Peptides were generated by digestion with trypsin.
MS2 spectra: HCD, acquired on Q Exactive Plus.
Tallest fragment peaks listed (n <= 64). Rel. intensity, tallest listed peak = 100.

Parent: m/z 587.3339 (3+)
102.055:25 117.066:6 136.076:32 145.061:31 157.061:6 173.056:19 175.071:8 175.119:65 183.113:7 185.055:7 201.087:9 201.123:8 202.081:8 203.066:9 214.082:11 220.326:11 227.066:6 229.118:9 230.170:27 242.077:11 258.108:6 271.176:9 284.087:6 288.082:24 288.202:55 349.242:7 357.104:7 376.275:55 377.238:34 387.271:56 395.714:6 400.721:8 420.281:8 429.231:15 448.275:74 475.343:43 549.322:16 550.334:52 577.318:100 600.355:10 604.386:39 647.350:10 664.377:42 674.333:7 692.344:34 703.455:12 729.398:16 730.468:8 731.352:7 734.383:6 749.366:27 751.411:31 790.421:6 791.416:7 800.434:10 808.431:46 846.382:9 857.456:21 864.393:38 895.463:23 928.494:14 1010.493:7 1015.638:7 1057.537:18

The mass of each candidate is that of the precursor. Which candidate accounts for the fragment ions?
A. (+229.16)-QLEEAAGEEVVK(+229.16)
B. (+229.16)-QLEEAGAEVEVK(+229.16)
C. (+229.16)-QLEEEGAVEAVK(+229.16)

B, peptide (+229.16)-QLEEAGAEVEVK(+229.16). Per candidate, the matched b and y ions number 8 for A, 10 for B and 4 for C.

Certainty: firm
Peaks accounted for: 376.275 y1, 475.343 y2, 604.386 y3, 230.170 tag ion, 102.055 imm(E), 857.456 b6, 1057.537 b8, 729.398 b4, 928.494 b7, 703.455 y4, 800.434 b5, 600.355 b3